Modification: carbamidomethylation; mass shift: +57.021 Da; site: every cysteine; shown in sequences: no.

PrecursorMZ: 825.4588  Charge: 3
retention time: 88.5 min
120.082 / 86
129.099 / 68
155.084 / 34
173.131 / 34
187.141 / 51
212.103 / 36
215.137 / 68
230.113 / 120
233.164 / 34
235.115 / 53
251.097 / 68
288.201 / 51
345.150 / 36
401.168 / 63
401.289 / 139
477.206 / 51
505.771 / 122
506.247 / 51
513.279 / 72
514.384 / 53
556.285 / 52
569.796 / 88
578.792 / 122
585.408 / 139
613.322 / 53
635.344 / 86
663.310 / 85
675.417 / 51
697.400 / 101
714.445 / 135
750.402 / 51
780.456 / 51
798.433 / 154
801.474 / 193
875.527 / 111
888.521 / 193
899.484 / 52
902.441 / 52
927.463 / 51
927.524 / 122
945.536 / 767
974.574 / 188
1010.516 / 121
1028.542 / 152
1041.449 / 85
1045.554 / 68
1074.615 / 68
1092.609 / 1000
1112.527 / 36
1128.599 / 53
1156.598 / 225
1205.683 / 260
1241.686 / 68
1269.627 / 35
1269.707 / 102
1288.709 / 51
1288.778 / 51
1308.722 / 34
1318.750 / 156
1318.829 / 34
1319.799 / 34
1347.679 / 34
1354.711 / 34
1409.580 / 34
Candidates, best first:
#1 LIRDQATETQLLFGSSEALLLR, 99%
Chemical formula: C109H184N30O35
Theoretical neutral mass: 2473.3540 Da
Bonds covered: 13 of 21
Source protein: Uncharacterized protein LOC109067517 isoform X1 (LOC109067517, A0A9Q9Y7S7)
Protein's organism: Cyprinus carpio
Precursor neutral mass: 2473.355 Da
Stretches of unproven order: L1-A6, E8-T9, A18-L19, L21-R22
Peak assignments: imm F 120.082 | internal-TQ-H2O 212.103 | internal-TQ 230.113 | y2 288.201 | y3 401.289 | b9-H2O++ 505.771 | internal-IRDQ 513.279 | b10-H2O++ 569.796 | b10++ 578.792 | y5 585.408 | b11++ 635.344 | b6 697.400 | y6 714.445 | b7 798.433 | y7 801.474 | y8 888.521 | y9-H2O 927.524 | y9 945.536 | b9-H2O 1010.516 | b9 1028.542 | y10-H2O 1074.615 | y10 1092.609 | a10 1128.599 | b10 1156.598 | y11 1205.683 | y12 1318.750

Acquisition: The biological material was derived from Cyprinus carpio. Enzyme used for proteolysis: trypsin. Data were collected on TripleTOF 5600.